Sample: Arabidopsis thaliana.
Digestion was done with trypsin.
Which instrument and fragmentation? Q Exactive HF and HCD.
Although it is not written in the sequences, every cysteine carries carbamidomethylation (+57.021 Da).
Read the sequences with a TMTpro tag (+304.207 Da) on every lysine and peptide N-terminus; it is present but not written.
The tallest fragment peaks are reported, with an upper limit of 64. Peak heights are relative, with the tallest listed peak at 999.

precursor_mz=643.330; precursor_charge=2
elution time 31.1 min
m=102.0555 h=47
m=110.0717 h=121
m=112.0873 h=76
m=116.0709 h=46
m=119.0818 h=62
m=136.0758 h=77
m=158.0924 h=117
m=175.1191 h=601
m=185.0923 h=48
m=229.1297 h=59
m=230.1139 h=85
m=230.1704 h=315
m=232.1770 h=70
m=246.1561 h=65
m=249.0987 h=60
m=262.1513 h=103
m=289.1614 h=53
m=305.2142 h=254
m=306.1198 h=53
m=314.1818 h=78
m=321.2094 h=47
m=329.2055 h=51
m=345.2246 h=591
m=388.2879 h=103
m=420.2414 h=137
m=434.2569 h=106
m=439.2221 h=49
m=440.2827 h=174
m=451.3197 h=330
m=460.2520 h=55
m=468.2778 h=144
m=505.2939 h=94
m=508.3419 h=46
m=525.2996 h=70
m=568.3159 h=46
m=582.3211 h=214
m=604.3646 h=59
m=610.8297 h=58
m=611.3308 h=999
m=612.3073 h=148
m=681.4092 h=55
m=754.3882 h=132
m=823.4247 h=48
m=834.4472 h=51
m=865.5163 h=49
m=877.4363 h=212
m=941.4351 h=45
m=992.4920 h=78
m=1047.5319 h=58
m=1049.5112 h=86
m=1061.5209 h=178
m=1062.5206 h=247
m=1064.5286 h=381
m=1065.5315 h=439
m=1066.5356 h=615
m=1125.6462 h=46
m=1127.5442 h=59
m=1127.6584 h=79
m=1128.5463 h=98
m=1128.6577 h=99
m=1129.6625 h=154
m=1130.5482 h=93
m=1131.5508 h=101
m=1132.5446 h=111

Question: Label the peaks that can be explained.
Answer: 175.1191 = y1 +R, 246.1561 = y2 +A, 345.2246 = y3 +V, 460.2520 = y4 +D, 468.2778 = b1 +Y, 525.2996 = b2 +G, 582.3211 = b3 +G, 941.4351 = b6 +PM[+15.9949]D, 158.0924 = y1-NH3, 229.1297 = y2-NH3, 754.3882 = y8-CH4SO, 877.4363 = b6-CH4SO, 440.2827 = a1, 611.3308 = precursor-CH4SO²⁺, 112.0873 = R-NH3 immonium, 136.0758 = Y immonium, 305.2142 = intact tag

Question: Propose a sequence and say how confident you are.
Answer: YGGPM[+15.9949]DVAR [99%]

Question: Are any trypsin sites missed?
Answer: None.

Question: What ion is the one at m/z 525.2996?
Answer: The signal at m/z 525.2996 is annotated b2: the first 2 residues (YG), charge 1+.

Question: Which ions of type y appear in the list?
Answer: y1, y2, y3 and y4.